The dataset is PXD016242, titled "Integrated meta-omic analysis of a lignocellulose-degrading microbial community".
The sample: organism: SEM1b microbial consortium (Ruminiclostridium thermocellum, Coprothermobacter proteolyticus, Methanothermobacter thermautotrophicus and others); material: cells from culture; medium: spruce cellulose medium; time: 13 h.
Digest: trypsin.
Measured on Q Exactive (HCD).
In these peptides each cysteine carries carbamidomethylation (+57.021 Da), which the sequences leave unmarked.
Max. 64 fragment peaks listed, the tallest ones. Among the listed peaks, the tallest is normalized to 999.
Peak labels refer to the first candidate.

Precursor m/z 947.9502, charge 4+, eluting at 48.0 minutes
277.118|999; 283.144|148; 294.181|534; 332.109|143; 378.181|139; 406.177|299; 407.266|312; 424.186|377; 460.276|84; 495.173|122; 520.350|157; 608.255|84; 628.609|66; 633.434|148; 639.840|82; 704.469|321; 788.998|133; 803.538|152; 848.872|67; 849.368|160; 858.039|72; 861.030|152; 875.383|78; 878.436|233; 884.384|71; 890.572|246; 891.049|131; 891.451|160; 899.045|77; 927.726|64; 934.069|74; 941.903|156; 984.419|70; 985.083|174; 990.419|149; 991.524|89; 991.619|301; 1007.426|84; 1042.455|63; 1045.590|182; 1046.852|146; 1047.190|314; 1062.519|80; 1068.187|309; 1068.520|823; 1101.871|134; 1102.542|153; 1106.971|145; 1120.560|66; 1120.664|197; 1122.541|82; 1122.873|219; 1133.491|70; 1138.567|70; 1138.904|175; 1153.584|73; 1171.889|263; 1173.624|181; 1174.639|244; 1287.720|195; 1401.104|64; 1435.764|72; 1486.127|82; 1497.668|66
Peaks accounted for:
- y2, 294.18
- y3, 407.27
- y4, 520.35
- y5, 633.43
- y6, 704.47
- y7, 803.54
- y8, 890.57
- y9, 991.62
- y10, 1120.66
- y13, 1435.76
- y28^3+, 1068.19
- y29^3+, 1122.54
- b2, 277.12
- b3, 424.19
- y20-NH3^2+, 1120.56
- b3-H2O, 406.18
- b18-NH3^2+, 1133.49
- int EDS, 332.11
- y28^3+ M+1, 1068.52
- y29^3+ M+1, 1122.87
Likeliest peptide: EFFYPVDREDSM[+15.9949]ETHFVHADEAETSVALLLFK
How sure: 90%
Modifications: oxidation on M12
Formula: C172H250N40O55S
Precursor error: +0.0 ppm
Matched intensity: 51%
Backbone bonds with an ion: 13 of 31
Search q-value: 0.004
Protein match: Putative creatinine amidohydrolase (Cst_c10320, L7VIX2)
Position in protein: 208-239
Protein's organism: Thermoclostridium stercorarium
Neutral mass: 3787.772 Da